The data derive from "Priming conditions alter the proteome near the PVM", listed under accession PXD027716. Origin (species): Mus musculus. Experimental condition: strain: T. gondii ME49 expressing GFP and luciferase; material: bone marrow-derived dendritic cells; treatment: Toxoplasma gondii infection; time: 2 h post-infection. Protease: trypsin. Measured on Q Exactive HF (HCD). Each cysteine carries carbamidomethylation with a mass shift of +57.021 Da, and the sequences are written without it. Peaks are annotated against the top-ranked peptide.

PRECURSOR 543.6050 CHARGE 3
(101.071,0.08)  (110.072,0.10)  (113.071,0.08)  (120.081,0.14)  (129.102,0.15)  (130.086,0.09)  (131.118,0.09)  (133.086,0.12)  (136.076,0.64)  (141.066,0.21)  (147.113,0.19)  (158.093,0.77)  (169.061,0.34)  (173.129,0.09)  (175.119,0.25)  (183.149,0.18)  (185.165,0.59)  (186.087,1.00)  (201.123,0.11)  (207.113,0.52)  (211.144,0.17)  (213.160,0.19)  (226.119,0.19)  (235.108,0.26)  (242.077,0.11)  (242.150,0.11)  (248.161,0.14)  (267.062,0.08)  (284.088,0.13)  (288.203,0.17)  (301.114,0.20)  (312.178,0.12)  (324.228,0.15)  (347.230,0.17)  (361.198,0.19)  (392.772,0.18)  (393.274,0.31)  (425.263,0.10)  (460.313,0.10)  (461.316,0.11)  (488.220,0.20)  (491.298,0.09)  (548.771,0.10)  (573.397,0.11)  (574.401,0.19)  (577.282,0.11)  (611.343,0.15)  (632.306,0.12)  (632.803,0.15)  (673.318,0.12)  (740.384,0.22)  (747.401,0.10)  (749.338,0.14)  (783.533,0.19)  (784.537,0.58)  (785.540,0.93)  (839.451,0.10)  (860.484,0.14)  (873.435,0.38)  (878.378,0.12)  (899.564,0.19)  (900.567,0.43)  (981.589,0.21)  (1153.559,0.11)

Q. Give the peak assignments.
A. 158.093 = y1-NH3; 136.076 = imm Y; 207.113 = a2; 235.108 = b2; 175.119 = y1; 740.384 = y5; 632.803 = y10-NH3^2; 611.343 = y4; 632.306 = y10-H2O^2; 312.178 = y2; 577.282 = y9^2; 1153.559 = y9; 839.451 = y6; 548.771 = y8^2; 110.072 = imm H; 425.263 = y3; 101.071 = imm Q

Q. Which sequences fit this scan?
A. AYLQGPCVEWLHR (0.99)
Probably mixed in: NADPILISLK [z=2] - 147.113 = y1; 186.087 = b2; 301.114 = b3; 347.230 = y3; 460.313 = y4; 573.397 = y5; 783.533 = y7